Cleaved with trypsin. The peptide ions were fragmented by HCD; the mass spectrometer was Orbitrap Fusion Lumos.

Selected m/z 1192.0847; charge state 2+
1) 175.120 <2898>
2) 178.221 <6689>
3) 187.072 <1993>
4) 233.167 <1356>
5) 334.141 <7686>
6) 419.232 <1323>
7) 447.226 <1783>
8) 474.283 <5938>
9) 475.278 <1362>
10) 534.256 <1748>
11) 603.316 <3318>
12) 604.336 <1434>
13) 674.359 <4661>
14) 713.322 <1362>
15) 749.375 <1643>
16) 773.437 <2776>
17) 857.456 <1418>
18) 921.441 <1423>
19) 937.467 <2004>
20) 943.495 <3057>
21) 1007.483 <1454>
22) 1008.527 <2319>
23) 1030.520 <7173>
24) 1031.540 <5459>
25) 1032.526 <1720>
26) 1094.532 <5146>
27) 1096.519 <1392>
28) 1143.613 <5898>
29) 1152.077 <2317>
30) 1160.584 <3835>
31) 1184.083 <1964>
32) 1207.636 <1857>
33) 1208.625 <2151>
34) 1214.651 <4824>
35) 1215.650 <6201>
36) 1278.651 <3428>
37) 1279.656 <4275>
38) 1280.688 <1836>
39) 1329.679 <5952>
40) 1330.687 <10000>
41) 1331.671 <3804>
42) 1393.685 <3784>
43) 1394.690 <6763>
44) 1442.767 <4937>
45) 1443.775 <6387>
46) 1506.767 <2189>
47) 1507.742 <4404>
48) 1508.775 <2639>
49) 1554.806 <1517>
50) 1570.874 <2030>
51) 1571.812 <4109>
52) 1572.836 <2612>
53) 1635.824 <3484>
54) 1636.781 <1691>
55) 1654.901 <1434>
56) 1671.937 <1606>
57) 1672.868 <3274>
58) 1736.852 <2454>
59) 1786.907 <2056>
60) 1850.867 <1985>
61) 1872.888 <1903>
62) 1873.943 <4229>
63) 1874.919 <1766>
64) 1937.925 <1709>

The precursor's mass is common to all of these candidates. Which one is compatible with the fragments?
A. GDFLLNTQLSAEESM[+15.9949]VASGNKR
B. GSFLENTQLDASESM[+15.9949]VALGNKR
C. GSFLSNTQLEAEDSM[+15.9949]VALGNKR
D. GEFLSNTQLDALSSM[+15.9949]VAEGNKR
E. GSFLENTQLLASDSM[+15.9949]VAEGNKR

D. b and y ions matched: 5 for A, 6 for B, 2 for C, 14 for D and 9 for E.

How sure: 99%
Marked peaks: 334.14 -> b3; 1443.78 -> y14-64 iso1; 1215.65 -> y12-64 iso1; 1329.68 -> y13-64; 474.28 -> y4; 1143.61 -> y11-64; 1094.53 -> y10; 1442.77 -> y14-64; 1214.65 -> y12-64; 674.36 -> y6; 1279.66 -> y12 iso1; 1393.69 -> y13; 1278.65 -> y12; 603.32 -> y5; 943.50 -> y9-64; 175.12 -> y1; 773.44 -> y7; 1506.77 -> y14; 187.07 -> b2; 447.23 -> b4; 534.26 -> b5; 1007.48 -> y9; 1096.52 -> b21-17^2; 419.23 -> a4